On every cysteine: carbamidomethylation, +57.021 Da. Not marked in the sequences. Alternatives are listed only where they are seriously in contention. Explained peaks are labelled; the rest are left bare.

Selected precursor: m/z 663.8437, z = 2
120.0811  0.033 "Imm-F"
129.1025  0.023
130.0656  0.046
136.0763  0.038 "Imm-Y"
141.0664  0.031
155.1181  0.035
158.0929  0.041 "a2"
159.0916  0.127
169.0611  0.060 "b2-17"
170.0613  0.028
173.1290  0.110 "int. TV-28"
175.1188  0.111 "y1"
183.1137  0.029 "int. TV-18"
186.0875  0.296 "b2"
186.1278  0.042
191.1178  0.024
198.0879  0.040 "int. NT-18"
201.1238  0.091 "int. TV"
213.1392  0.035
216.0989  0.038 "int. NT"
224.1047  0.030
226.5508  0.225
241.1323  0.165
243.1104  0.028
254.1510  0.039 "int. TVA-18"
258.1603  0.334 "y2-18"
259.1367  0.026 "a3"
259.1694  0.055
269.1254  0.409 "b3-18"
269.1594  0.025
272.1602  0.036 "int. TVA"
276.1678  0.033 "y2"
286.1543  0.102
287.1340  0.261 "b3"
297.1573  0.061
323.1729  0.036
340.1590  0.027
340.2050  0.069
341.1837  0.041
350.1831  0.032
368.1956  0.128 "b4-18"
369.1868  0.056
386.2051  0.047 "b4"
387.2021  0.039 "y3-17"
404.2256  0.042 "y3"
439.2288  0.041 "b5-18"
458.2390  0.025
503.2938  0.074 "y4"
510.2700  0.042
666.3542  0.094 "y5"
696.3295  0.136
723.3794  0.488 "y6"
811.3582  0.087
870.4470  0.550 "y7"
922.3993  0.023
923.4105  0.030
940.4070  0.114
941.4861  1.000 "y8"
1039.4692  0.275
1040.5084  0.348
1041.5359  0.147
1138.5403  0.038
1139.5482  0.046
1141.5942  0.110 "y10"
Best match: ANTVAFGYVQTR
Probability: 99%
Lower-ranked matches: none found
PTMs: none; Formula: C59H91N17O18; Share of listed intensity explained: 64%; Bond coverage: 10 of 11; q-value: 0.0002; Order taken from the database: A1-N2
Likely co-fragmented peptide: WVVEDGEYTAR [z=2] - b2 286.15, y4 510.27, y6 696.33, y7 811.36, y8 940.41, y9 1039.47, y10 1138.54

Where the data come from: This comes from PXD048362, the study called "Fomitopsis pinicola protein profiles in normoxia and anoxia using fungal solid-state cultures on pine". The analysed material came from Fomitopsis pinicola. Digest: trypsin. The measurements were made on Orbitrap Exploris 480.